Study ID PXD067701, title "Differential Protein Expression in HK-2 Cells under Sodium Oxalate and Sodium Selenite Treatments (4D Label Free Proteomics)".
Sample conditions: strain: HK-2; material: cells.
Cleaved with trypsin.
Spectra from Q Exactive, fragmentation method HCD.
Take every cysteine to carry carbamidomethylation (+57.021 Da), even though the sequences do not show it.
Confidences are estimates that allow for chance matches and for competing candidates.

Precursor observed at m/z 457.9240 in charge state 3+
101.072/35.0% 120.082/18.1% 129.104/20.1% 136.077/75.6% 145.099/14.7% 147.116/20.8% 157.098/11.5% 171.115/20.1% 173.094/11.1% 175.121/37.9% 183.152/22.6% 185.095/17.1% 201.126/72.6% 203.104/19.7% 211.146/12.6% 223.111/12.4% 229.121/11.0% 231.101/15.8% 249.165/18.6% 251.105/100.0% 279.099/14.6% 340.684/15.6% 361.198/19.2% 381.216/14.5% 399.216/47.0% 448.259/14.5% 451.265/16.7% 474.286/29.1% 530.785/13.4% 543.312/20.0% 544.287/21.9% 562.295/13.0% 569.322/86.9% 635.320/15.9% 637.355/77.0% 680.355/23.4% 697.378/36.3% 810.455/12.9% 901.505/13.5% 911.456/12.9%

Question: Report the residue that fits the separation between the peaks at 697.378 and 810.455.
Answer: The spacing comes out at 113.077. That corresponds to leucine or isoleucine (L/I), residue mass 113.084.

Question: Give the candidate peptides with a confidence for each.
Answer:
#1 TPLSYIQGLSHR - 99%

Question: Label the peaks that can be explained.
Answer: 101.072 imm(Q); 136.077 imm(Y); 171.115 a2; 175.121 y1; 340.684 y6-NH3 2+; 381.216 b4-H2O; 399.216 b4; 530.785 y9 2+; 544.287 b5-H2O; 562.295 b5; 569.322 y5; 680.355 y6-NH3; 697.378 y6; 810.455 y7

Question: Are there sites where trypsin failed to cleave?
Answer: No, none.

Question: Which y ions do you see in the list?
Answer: y1, y5, y6, y7 and y9.

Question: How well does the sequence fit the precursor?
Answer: The deviation from the calculated m/z of 457.9175 is +14.2 ppm.